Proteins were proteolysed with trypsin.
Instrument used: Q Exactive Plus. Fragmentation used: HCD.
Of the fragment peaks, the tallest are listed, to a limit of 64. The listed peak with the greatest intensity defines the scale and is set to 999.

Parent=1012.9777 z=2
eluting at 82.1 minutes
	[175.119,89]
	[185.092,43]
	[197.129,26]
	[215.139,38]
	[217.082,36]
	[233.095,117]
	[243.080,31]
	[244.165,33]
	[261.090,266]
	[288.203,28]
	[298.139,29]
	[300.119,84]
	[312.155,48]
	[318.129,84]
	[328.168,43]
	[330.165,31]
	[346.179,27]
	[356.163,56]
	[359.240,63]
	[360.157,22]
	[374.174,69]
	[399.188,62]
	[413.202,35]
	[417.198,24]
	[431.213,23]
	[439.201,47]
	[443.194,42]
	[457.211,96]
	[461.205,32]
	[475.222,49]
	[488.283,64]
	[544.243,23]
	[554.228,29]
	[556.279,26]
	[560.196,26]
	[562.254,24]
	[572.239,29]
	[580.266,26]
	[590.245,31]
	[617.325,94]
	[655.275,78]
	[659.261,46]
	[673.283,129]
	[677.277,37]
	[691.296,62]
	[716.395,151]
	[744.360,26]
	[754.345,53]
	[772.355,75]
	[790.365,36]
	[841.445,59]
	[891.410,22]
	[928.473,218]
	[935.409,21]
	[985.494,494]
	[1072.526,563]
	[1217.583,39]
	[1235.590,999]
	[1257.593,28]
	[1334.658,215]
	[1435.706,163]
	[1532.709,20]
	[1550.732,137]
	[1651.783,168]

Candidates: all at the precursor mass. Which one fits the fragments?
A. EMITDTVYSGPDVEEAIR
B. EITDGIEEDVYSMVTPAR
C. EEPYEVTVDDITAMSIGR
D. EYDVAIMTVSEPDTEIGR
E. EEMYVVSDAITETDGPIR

Best fit: A

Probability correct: 99%
Annotation: y1 175.119; y2 288.203; y3 359.240; y4 488.283; y5 617.325; y6 716.395; y8 928.473; y9 985.494; y10 1072.526; y11 1235.590; y12 1334.658; y13 1435.706; y14 1550.732; y15 1651.783; b2 261.090; b3 374.174; b4 475.222; b5 590.245; b6 691.296; b7 790.365; y11-H2O 1217.583; y14-H2O 1532.709; b2-H2O 243.080; b3-H2O 356.163; b4-H2O 457.211; b5-H2O 572.239; b6-H2O 673.283; b7-H2O 772.355; b8-H2O 935.409; a2 233.095; a3 346.179; a5 562.254; internal-IT-H2O 197.129; internal-IT 215.139; internal-TD 217.082; internal-TDT-H2O 300.119; internal-PDV 312.155; internal-TDT 318.129; internal-ITD 330.165; internal-TDTV 417.198; internal-ITDT 431.213; internal-MITD 461.205